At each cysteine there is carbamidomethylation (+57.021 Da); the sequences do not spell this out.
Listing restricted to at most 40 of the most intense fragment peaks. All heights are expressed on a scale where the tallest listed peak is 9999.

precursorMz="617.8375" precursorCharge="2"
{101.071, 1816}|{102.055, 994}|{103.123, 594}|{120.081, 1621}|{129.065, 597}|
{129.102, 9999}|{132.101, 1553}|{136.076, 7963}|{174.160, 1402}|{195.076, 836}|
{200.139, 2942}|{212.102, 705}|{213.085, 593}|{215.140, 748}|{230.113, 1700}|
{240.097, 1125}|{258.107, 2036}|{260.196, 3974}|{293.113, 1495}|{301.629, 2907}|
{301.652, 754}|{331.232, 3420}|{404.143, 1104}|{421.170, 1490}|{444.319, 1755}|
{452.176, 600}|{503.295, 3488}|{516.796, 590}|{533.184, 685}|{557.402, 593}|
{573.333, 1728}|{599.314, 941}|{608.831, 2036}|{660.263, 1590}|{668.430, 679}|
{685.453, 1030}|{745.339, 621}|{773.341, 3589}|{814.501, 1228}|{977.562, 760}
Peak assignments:
260.196 → y2 +LK
331.232 → y3 +A
444.319 → y4 +I
814.501 → y7 +LQE
977.562 → y8 +Y
258.107 → b3 +DAA
421.170 → b4 +Y
129.102 → y1-H2O
240.097 → b3-H2O
773.341 → b7-H2O
230.113 → a3
608.831 → precursor-H2O^2
101.071 → Imm-Q
102.055 → Imm-E
136.076 → Imm-Y
Best candidate: DAAYLQEIALK
Match probability: 99%
Other candidates: none close
Molecular formula: C56H91N13O18
Precursor mass error: -0.0 ppm
Intensity explained: 59%
Bond coverage: 5 of 10
Order taken from the database: D1-A3, L5-E7, L10-K11

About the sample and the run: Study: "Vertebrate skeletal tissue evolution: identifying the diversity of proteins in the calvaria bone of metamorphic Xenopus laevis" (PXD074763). This sample is of Xenopus laevis origin. Experimental condition: material: calvaria bone (frontoparietal); time: stage NF60 (metamorphic tadpole). Digest: trypsin. Spectrometer: Q Exactive HF-X. Charge deconvolution was applied to those fragments whose charge was readable.